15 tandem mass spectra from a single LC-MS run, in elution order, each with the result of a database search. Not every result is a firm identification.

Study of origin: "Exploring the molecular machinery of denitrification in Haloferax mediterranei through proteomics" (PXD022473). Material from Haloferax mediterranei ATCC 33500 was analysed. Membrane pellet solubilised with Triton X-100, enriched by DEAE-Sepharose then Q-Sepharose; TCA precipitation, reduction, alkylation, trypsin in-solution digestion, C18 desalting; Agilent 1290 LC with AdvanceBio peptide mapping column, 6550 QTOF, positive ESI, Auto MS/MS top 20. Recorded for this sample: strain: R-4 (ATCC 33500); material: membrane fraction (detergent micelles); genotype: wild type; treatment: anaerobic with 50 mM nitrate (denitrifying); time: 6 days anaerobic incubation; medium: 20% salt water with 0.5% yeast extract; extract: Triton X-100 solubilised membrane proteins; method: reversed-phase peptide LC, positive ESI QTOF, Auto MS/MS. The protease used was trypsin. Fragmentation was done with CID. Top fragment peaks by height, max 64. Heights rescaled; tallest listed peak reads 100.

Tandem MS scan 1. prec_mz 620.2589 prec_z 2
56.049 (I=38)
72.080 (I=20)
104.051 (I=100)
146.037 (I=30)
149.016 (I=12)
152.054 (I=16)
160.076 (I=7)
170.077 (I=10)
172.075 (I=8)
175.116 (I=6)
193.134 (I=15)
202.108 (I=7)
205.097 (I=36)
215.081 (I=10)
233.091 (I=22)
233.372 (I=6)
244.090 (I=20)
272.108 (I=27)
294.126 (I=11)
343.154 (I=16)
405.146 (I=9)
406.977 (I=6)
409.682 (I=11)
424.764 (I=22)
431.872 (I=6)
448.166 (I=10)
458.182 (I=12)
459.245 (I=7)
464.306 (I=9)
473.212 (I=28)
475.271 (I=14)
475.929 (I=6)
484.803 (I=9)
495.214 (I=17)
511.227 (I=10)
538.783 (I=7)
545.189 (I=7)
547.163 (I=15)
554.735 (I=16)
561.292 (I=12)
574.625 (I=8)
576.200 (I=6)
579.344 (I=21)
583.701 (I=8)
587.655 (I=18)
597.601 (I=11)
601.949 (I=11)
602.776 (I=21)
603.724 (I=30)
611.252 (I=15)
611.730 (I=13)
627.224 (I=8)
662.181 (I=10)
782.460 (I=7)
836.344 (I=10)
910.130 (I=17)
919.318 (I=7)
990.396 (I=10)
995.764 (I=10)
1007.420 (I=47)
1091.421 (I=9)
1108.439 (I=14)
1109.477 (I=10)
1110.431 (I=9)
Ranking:
* MTGNC(+57.02)DSGLER (firm)
Precursor mass error: +1.0 ppm
Backbone bonds with an ion: 5 of 10
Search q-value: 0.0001
Ions assigned:
104.051 immonium M
175.116 y1
205.097 a2
215.081 b2-H2O
233.091 b2
272.108 b3-H2O
409.682 y7-H2O²⁺
495.214 y9-H2O²⁺
547.163 b5-NH3
554.735 y10²⁺
561.292 y5
611.252 prec-H2O²⁺
611.730 prec-NH3²⁺
662.181 b6-NH3
836.344 y7
919.318 b9-NH3
990.396 y9-NH3
1007.420 y9
1091.421 y10-NH3
1108.439 y10

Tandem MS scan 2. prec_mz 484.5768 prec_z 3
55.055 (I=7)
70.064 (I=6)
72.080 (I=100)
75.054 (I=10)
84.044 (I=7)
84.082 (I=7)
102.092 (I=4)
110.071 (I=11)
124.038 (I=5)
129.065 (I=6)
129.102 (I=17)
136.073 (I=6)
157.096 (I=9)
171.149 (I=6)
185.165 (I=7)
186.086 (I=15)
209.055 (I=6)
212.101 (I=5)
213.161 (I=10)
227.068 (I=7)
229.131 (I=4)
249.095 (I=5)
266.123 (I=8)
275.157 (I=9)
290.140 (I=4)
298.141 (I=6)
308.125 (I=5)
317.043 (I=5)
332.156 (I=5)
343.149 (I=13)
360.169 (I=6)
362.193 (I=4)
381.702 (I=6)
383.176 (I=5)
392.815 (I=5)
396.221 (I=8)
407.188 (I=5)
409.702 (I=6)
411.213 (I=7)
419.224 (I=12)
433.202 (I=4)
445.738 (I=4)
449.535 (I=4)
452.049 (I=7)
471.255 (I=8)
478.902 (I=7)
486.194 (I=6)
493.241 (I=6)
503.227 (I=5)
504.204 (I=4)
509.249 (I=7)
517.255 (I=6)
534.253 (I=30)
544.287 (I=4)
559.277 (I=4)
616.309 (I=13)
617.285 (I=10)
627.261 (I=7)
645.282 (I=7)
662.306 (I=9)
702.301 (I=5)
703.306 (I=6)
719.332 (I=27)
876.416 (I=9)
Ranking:
* VLNSYGVGQDGSQK (good)
Precursor mass error: +2.3 ppm
Backbone bonds with an ion: 6 of 13
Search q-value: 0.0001
Ions assigned:
72.080 immonium V
84.044 immonium Q-NH3
84.082 immonium K-NH3
129.102 y1-H2O
136.073 immonium Y
157.096 int GV
185.165 a2
186.086 int GQ
213.161 b2
308.125 int SYG
360.169 y7²⁺
396.221 b4-H2O
409.702 y8²⁺
419.224 y4
478.902 prec-NH3³⁺
534.253 y5
616.309 b6-H2O
617.285 b6-NH3
645.282 y6-NH3
662.306 y6
702.301 y7-NH3
719.332 y7

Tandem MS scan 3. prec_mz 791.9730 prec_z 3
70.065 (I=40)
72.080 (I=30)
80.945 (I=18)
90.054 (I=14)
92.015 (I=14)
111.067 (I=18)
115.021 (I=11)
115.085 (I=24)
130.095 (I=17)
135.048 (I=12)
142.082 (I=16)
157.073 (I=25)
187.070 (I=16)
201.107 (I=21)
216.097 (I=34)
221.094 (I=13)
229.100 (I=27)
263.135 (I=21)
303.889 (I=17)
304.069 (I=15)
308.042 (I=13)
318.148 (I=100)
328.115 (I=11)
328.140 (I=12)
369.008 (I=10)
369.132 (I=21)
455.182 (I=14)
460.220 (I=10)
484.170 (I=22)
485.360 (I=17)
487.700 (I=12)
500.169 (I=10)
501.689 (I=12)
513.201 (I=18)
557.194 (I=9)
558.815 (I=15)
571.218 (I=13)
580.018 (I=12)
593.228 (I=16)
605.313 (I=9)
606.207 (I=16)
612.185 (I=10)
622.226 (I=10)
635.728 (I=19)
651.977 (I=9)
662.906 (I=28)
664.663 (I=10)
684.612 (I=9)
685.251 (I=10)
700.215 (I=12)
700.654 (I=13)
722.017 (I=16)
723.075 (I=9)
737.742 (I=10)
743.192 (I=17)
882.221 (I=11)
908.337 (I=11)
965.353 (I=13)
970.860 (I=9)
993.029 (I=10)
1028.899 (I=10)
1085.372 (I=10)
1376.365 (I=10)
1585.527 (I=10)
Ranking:
* GESGHDGDDDVGAADEGSQEGAPMA (tentative)
Ions assigned:
70.065 immonium P
72.080 immonium V
90.054 y1
187.070 b2
221.094 y2
318.148 y3
369.132 b8-H2O²⁺
622.226 b7-H2O
1028.899 b22²⁺

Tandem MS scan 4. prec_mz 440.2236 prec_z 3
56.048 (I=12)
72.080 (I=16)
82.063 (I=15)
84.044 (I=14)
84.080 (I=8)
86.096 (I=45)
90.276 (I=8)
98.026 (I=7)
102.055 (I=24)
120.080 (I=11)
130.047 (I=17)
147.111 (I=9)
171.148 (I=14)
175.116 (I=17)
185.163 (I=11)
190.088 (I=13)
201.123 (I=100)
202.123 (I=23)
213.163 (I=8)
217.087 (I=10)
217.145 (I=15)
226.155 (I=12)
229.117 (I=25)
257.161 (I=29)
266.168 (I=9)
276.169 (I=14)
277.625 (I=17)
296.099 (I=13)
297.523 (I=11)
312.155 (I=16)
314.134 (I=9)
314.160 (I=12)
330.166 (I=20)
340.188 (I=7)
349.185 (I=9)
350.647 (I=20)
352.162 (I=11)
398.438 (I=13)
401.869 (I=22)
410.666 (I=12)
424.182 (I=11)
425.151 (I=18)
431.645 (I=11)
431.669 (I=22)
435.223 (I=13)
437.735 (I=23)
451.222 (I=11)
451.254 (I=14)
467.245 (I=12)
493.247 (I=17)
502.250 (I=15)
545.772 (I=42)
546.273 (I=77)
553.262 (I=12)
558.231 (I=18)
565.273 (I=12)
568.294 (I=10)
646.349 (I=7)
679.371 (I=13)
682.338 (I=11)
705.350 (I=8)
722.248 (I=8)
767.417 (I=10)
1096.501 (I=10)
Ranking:
* DISEIDDEKVR (firm)
Precursor mass error: +5.9 ppm
Backbone bonds with an ion: 6 of 10
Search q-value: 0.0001
Ions assigned:
72.080 immonium V
84.044 immonium E-H2O
84.080 immonium K-NH3
86.096 immonium L/I
102.055 immonium E
175.116 y1
201.123 a2
202.123 a2 iso1
229.117 b2
257.161 y2-NH3
266.168 y4²⁺
312.155 int ISE-H2O
330.166 int ISE
437.735 y7²⁺
493.247 y8-H2O²⁺
502.250 y8²⁺
545.772 y9²⁺
646.349 y5

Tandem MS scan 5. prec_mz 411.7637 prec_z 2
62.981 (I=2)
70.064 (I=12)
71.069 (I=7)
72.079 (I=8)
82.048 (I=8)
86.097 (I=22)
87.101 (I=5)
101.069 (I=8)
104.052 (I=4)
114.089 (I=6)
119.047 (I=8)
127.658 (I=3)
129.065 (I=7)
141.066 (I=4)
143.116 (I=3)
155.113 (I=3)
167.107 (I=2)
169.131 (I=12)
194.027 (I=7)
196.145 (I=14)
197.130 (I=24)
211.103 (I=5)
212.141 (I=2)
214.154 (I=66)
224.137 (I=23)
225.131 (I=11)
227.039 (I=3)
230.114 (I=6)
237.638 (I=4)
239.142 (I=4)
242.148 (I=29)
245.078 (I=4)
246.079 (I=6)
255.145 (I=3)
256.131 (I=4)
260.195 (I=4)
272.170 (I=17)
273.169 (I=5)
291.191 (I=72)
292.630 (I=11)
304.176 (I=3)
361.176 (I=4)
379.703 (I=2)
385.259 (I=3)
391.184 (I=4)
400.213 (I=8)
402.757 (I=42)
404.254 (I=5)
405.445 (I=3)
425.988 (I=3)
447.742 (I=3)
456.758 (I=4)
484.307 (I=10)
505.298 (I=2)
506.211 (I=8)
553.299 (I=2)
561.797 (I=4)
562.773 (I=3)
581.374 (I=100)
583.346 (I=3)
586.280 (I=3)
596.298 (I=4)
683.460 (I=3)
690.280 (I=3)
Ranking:
* QIPVLPR (fair)
Ions assigned:
70.064 immonium P
72.079 immonium V
86.097 immonium L/I
87.101 immonium L/I iso1
101.069 a1
214.154 a2
224.137 b2-H2O
242.148 b2
255.145 y2-NH3
272.170 y2
291.191 y5²⁺
402.757 prec-H2O²⁺
581.374 y5

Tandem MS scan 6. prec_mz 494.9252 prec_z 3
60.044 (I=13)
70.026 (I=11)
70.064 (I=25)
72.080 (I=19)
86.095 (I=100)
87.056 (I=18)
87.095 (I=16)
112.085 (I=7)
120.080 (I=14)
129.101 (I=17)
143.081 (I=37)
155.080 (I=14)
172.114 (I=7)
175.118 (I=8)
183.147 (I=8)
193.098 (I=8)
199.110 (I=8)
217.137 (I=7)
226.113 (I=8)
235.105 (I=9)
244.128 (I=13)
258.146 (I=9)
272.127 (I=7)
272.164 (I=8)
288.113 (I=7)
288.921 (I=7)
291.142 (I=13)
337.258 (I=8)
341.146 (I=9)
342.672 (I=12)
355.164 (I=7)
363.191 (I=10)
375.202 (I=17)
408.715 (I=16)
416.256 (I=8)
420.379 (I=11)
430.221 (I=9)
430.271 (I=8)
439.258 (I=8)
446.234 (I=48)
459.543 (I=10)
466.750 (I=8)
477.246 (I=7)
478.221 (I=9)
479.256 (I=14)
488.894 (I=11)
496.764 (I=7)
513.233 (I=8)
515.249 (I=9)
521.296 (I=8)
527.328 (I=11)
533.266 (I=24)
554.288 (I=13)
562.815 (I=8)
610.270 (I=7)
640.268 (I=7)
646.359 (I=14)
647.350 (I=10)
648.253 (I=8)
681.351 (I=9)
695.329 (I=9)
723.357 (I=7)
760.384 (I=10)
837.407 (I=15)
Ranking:
* AATDPGPLNLSAAER (firm)
Precursor mass error: +4.3 ppm
Backbone bonds with an ion: 10 of 14
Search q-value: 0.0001
Ions assigned:
60.044 immonium S
70.064 immonium P
86.095 immonium L/I
87.056 immonium N
112.085 immonium R-NH3
143.081 b2
155.080 int PG
175.118 y1
244.128 b3
341.146 b4-H2O
375.202 y3
446.234 y4
513.233 b6
515.249 y5-H2O
533.266 y5
554.288 y11-NH3²⁺
562.815 y11²⁺
646.359 y6
723.357 b8
760.384 y7
837.407 b9

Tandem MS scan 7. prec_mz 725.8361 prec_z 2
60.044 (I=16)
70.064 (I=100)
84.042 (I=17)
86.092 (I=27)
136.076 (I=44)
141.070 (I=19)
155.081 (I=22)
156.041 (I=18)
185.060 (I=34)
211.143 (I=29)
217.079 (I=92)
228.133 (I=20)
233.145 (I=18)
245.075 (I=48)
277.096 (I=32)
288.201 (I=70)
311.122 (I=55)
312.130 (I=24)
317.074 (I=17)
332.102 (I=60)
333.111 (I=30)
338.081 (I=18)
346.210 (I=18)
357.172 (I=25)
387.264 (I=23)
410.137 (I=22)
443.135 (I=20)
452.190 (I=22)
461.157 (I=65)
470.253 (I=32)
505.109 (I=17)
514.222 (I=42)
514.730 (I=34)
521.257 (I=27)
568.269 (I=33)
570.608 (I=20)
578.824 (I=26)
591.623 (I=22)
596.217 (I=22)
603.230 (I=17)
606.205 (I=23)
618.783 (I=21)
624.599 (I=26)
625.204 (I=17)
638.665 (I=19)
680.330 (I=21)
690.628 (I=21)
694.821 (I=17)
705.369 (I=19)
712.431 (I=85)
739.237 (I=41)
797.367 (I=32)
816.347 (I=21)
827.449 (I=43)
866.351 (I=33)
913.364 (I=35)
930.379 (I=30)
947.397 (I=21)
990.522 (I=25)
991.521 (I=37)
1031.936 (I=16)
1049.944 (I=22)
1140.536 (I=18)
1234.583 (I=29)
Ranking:
* SEDEYDPDLVLR (firm)
Precursor mass error: -3.2 ppm
Backbone bonds with an ion: 7 of 11
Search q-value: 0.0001
Ions assigned:
60.044 a1
70.064 immonium P
136.076 immonium Y
217.079 b2
288.201 y2
332.102 b3
387.264 y3
443.135 b4-H2O
461.157 b4
606.205 b5-H2O
712.431 y6
739.237 b6
827.449 y7
990.522 y8
1234.583 y10

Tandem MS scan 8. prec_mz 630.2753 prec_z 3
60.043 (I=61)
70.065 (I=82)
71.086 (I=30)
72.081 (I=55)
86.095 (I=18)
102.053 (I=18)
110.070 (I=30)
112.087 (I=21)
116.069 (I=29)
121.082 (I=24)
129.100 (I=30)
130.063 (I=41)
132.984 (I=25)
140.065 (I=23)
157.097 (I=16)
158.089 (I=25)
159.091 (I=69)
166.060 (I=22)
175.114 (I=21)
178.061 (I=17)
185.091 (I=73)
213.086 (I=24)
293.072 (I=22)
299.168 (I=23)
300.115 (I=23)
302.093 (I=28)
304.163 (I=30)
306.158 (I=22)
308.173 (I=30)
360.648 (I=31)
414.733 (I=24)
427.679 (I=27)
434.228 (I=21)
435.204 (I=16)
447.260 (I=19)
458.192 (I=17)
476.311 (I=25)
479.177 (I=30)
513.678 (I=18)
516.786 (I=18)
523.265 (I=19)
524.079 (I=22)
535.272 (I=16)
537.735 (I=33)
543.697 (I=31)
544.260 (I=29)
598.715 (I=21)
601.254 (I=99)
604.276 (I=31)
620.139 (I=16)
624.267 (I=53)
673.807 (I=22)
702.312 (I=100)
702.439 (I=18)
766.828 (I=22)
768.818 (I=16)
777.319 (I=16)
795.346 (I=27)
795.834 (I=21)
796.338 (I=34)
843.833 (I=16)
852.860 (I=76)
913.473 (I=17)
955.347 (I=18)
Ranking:
* SPDGEGTATWEHWEMR (good)
Precursor mass error: +10.3 ppm
Backbone bonds with an ion: 8 of 15
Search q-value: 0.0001
Ions assigned:
70.065 immonium P
110.070 immonium H
112.087 immonium R-NH3
157.097 a2
159.091 immonium W
185.091 b2
300.115 b3
306.158 y2
435.204 y3
601.254 y15³⁺
624.267 prec-H2O³⁺
673.807 y10²⁺
702.312 y11²⁺
766.828 y12²⁺
795.346 y13²⁺
852.860 y14²⁺

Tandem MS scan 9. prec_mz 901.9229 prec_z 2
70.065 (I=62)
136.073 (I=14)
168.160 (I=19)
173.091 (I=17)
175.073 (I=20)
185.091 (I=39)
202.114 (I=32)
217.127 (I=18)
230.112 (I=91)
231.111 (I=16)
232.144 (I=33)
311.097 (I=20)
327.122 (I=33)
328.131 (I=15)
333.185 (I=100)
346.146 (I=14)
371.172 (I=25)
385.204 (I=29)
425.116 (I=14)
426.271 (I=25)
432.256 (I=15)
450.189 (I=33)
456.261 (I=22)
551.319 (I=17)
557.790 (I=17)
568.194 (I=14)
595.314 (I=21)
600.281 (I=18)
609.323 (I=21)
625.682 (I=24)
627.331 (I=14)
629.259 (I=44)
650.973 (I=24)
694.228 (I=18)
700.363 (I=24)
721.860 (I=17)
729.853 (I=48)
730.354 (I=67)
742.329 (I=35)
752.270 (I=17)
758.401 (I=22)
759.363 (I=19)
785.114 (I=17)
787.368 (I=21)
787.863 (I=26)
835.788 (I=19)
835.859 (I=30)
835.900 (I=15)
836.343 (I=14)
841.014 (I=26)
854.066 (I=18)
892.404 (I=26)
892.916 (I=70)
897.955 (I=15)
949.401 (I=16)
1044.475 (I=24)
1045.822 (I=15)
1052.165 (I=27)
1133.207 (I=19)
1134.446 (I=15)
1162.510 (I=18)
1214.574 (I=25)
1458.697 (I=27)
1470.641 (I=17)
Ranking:
* QTDPFGLNGDYYVGTR (good)
Precursor mass error: +2.3 ppm
Backbone bonds with an ion: 7 of 15
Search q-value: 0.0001
Ions assigned:
70.065 immonium P
136.073 immonium Y
230.112 b2
333.185 y3
432.256 y4
595.314 y5
629.259 b6-NH3
729.853 y13²⁺
730.354 y13²⁺ iso1
742.329 b7-NH3
759.363 b7
787.368 y14²⁺
787.863 y14²⁺ iso1
892.916 prec-H2O²⁺
1044.475 y9
1214.574 y11
1458.697 y13
1470.641 b13

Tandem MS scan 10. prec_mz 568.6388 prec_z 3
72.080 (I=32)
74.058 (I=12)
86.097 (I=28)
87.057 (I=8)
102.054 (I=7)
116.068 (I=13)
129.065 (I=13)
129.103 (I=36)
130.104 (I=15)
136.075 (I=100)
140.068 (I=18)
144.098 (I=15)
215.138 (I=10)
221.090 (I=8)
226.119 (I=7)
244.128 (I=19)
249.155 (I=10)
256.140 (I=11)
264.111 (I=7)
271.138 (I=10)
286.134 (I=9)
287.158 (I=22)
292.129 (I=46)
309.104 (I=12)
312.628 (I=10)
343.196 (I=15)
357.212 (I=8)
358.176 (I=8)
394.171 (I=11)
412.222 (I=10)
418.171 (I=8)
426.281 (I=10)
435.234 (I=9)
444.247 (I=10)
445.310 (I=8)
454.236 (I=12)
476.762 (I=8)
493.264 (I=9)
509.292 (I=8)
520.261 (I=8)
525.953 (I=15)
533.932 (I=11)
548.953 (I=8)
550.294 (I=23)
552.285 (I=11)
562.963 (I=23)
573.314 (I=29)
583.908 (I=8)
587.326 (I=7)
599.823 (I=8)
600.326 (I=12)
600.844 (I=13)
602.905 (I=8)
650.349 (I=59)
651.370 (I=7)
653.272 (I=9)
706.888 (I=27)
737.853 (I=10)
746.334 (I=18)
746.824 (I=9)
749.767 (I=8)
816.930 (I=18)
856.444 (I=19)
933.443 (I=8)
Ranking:
* AGYLTVDKPWPGMLR (firm)
Precursor mass error: +4.7 ppm
Backbone bonds with an ion: 8 of 14
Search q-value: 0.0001
Ions assigned:
72.080 immonium V
86.097 immonium L/I
129.065 b2
136.075 immonium Y
215.138 int LT
221.090 int GY
244.128 int DK
287.158 y5²⁺
292.129 b3
343.196 int VDK
444.247 int TVDK
525.953 y13³⁺
550.294 y9²⁺
562.963 prec-NH3³⁺
573.314 y5
587.326 b6-H2O
599.823 y10²⁺
650.349 y11²⁺
706.888 y12²⁺
816.930 y14²⁺
856.444 y7

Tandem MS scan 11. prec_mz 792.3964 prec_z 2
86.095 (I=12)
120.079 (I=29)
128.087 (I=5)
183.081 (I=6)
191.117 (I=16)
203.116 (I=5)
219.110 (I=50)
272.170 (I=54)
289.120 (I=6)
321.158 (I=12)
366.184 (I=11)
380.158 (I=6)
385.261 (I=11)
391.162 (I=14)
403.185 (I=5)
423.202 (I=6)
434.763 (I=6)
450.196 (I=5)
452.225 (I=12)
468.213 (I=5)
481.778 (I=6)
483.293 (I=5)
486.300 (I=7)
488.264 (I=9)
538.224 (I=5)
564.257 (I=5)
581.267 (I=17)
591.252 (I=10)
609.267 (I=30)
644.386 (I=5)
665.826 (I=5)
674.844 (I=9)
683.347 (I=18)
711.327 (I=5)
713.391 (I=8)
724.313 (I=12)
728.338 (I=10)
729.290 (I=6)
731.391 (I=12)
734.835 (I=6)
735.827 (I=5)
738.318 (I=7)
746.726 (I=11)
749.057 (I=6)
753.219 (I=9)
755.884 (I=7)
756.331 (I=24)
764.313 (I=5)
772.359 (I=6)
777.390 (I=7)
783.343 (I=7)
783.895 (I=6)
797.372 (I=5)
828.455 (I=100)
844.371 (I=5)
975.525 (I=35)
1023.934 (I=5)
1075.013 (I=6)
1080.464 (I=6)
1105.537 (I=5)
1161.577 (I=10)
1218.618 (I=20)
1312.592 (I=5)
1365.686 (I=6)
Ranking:
* AFFGGEFPSSATIPR (firm)
Precursor mass error: +0.2 ppm
Backbone bonds with an ion: 9 of 14
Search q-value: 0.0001
Ions assigned:
86.095 immonium L/I
120.079 immonium F
191.117 a2
219.110 b2
272.170 y2
366.184 b3
385.261 y3
391.162 int FGGE
423.202 b4
486.300 y4
488.264 y9²⁺
581.267 a6
591.252 b6-H2O
609.267 b6
674.844 y13-NH3²⁺
683.347 y13²⁺
713.391 y7-H2O
728.338 a7
731.391 y7
738.318 b7-H2O
756.331 b7
783.895 prec-NH3²⁺
828.455 y8
975.525 y9
1080.464 b11-H2O
1161.577 y11
1218.618 y12
1365.686 y13

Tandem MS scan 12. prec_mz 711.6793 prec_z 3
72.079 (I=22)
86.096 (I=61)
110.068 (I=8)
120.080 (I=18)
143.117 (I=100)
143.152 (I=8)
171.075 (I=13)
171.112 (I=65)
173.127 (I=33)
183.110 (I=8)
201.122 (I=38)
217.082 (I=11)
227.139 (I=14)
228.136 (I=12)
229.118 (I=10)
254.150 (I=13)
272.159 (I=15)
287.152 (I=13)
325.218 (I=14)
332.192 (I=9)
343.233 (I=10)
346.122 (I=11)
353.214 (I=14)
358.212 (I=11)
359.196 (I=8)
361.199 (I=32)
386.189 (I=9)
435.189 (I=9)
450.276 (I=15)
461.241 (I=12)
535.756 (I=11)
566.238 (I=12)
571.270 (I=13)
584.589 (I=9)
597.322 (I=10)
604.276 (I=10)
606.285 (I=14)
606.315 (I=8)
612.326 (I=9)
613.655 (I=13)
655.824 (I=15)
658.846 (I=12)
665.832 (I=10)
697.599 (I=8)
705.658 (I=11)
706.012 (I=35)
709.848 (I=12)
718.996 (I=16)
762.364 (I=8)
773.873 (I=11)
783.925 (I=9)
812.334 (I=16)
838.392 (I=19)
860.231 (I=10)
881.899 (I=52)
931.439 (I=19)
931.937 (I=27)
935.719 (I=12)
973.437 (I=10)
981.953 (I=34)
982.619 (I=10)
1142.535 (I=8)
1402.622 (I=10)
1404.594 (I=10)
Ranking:
* AVTVSEEYLASLEHGADWR (firm)
Precursor mass error: -0.6 ppm
Backbone bonds with an ion: 9 of 18
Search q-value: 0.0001
Ions assigned:
72.079 immonium V
86.096 immonium L/I
110.068 immonium H
143.117 a2
171.112 b2
173.127 int VT-CO
201.122 int VT
217.082 int SE
254.150 b3-H2O
272.159 b3
346.122 int SEE
353.214 b4-H2O
361.199 y2
535.756 y9²⁺
571.270 y10²⁺
604.276 y5
706.012 prec-NH3³⁺
773.873 y13²⁺
838.392 y14²⁺
881.899 y15²⁺
931.439 y16²⁺
931.937 y16²⁺ iso1
973.437 y17-NH3²⁺
981.953 y17²⁺

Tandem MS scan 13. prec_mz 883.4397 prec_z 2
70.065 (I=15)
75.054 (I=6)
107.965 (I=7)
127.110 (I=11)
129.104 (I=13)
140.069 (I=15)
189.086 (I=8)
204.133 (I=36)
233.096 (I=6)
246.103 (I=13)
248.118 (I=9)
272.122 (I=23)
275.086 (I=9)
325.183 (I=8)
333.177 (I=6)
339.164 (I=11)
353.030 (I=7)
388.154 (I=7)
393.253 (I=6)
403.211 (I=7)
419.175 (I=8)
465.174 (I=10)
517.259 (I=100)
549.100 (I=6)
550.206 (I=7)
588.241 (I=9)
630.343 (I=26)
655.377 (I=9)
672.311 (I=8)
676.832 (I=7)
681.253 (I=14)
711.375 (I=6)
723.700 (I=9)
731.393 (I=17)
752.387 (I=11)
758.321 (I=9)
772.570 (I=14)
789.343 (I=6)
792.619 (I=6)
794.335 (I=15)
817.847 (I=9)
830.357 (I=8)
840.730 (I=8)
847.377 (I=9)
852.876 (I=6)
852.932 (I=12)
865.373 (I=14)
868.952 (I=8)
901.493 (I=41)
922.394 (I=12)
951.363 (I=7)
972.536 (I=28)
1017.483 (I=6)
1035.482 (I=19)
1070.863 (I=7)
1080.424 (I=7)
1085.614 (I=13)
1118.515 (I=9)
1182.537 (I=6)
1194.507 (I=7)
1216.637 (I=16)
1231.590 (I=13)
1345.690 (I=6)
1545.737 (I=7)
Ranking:
* STTMEMIAGLTIPSEGK (firm)
Precursor mass error: +0.6 ppm
Backbone bonds with an ion: 11 of 16
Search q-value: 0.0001
Ions assigned:
70.065 immonium P
189.086 b2
204.133 y2
233.096 int TM
272.122 b3-H2O
333.177 y3
517.259 y5
630.343 y6
681.253 b6
731.393 y7
794.335 b7
865.373 b8
901.493 y9
922.394 b9
972.536 y10
1035.482 b10
1085.614 y11
1118.515 b11-H2O
1231.590 b12-H2O
1345.690 y13

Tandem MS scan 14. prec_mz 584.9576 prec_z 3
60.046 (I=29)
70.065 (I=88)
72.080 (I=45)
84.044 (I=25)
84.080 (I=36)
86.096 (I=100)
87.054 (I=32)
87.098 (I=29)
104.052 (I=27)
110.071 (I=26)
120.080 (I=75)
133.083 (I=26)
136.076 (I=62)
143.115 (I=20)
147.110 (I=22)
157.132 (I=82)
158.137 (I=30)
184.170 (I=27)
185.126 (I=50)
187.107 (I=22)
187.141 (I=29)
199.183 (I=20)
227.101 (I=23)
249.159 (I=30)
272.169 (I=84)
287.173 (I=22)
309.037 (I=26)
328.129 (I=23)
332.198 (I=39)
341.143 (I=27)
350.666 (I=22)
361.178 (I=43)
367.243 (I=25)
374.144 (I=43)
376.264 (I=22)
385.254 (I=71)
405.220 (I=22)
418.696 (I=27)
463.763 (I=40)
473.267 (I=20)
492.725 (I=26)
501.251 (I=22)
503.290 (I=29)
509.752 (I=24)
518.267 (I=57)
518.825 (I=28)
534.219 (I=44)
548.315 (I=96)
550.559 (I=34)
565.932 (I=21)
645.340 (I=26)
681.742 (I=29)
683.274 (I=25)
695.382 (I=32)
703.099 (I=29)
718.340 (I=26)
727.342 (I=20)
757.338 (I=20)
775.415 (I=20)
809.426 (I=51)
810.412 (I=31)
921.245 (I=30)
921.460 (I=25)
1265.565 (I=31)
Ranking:
* IAFVGDDPENFYLPR (firm)
Precursor mass error: -0.5 ppm
Backbone bonds with an ion: 9 of 14
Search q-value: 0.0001
Ions assigned:
70.065 immonium P
72.080 immonium V
84.044 immonium E-H2O
86.096 immonium L/I
87.054 immonium N
120.080 immonium F
136.076 immonium Y
157.132 a2
185.126 b2
227.101 int PE
272.169 y2
332.198 b3
341.143 int PEN
367.243 y3-H2O
385.254 y3
405.220 y6²⁺
509.752 y8-NH3²⁺
518.267 y8²⁺
548.315 y4
695.382 y5
718.340 b7
809.426 y6
921.460 y7-NH3
1265.565 y10

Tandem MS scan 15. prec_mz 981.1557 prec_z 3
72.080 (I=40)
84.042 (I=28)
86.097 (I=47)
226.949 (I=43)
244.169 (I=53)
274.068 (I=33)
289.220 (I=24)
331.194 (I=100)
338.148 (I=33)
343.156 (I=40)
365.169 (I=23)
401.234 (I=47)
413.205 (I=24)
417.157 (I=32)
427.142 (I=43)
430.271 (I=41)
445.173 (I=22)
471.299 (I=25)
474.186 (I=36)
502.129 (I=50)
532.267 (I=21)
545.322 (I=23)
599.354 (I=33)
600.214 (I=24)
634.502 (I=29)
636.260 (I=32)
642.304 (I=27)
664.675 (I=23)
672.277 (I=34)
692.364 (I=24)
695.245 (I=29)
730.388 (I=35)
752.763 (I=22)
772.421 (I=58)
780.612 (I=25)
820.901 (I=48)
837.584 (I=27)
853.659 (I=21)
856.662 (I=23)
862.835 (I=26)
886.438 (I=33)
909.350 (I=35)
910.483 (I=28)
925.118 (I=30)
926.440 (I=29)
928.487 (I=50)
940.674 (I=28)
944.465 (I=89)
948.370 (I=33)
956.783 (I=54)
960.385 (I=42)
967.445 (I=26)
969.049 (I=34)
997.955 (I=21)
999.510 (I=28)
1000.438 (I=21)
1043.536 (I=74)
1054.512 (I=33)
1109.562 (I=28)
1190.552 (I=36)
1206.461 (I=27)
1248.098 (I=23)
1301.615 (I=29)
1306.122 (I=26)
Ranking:
* LSDIGIETVADLVGADAEEVGDDINVSPK (good)
Precursor mass error: +0.0 ppm
Backbone bonds with an ion: 8 of 28
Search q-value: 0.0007
Ions assigned:
72.080 immonium V
86.097 immonium L/I
244.169 y2
331.194 y3
430.271 y4
642.304 y12-H2O²⁺
772.421 y7
910.483 b9-H2O
926.440 y9-H2O
928.487 b9
944.465 y9
1043.536 y10
1248.098 y25-H2O²⁺
1301.615 y12